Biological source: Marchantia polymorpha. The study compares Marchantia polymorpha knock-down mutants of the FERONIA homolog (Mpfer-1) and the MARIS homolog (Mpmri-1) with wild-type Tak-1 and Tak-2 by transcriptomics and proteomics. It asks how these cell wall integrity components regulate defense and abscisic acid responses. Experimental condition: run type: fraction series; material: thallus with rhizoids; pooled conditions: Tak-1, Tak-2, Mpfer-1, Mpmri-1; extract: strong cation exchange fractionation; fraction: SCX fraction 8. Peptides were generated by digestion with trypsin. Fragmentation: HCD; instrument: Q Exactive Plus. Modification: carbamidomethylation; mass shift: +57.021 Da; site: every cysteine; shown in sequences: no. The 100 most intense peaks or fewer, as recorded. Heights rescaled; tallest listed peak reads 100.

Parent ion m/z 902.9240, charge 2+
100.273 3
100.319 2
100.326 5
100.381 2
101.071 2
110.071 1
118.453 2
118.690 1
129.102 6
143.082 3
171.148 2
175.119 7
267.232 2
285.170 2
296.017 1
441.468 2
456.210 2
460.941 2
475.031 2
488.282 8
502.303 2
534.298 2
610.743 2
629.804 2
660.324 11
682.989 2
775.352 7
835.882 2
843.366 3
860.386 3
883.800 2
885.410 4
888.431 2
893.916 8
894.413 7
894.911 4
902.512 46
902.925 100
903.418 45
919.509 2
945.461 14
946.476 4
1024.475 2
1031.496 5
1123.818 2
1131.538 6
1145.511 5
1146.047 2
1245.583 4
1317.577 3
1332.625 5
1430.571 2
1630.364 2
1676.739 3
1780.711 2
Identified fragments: y1+ at 175.119; y4+ at 488.282; y6+ at 660.324; y7+ at 775.352; y8+ at 888.431; y9+ at 945.461; y10+ at 1131.538; y11+ at 1245.583; y12+ at 1332.625; y15+ at 1676.739; b7+ at 860.386; b10+ at 1145.511; b12+ at 1317.577; b4-NH3+ at 456.210; b7-NH3+ at 843.366; p-H2O++ at 893.916; p++ at 902.925; Q immonium at 101.071; p-H2O++ iso1 at 894.413; p-H2O++ iso2 at 894.911; p++ iso1 at 903.418
Candidate: KSEQSNWGIDGDAIER
Confidence: confident, 99%
Modified residues: none; Chemical formula: C75H117N23O29; Calculated monoisotopic mass: 1803.8388 Da; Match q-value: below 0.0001; Precursor neutral mass: 1803.833 Da; Stretches of unproven order: S2-Q4, G11-D12, A13-E15